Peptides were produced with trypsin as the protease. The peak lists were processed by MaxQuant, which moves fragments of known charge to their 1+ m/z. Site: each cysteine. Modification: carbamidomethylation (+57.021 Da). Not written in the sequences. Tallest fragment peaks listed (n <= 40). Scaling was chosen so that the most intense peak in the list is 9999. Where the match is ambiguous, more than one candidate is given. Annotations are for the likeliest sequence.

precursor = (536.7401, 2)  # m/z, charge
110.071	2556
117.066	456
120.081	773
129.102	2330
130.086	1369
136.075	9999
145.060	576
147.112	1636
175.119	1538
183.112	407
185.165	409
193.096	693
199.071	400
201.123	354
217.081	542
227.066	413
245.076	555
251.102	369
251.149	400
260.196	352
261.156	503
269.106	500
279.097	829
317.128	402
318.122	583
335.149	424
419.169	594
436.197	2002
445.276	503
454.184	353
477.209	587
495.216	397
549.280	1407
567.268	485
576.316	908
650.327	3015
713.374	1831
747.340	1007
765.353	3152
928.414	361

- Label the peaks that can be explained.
  a2 = 117.066, Imm-Y = 136.075, b2 = 145.060, y1 = 175.119, internal-DT-18 = 199.071, internal-DT = 217.081, internal-YD-28 = 251.102, internal-YD = 279.097, y2-17 = 318.122, y2 = 335.149, y3-17 = 419.169, y3 = 436.197, y4 = 549.280, y5 = 650.327, y6-18 = 747.340, y6 = 765.353, y7 = 928.414

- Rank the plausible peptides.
  SGYDTITCR, probability 99%